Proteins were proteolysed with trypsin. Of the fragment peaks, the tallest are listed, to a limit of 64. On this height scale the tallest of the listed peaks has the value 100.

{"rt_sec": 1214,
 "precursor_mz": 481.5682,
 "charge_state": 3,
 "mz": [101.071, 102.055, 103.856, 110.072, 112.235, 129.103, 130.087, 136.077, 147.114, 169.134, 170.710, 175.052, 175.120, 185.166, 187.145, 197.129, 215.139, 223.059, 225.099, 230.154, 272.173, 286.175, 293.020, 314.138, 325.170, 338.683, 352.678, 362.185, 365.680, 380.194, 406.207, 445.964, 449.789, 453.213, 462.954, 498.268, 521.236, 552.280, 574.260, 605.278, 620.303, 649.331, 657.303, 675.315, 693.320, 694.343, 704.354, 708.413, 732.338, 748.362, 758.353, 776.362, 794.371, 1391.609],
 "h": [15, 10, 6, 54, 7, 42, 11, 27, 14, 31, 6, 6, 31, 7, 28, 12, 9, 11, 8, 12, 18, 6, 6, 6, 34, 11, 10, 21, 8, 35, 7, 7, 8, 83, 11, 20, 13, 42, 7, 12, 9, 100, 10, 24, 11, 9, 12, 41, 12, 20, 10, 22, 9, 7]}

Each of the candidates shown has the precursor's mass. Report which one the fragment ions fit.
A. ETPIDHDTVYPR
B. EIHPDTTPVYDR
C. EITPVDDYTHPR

B: EIHPDTTPVYDR.

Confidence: 99%
Annotated peaks: y1+ at 175.12; y3+ at 453.21; y4+ at 552.28; y5+ at 649.33; y5++ at 325.17; b3+ at 380.19; b6+ at 693.32; b7+ at 794.37; b3-H2O+ at 362.19; b5-H2O+ at 574.26; b6-H2O+ at 675.32; b7-H2O+ at 776.36; a1+ at 102.06; a2+ at 215.14; internal PV-CO at 169.13; internal PV at 197.13; internal PDT at 314.14; imm(H) at 110.07; imm(Y) at 136.08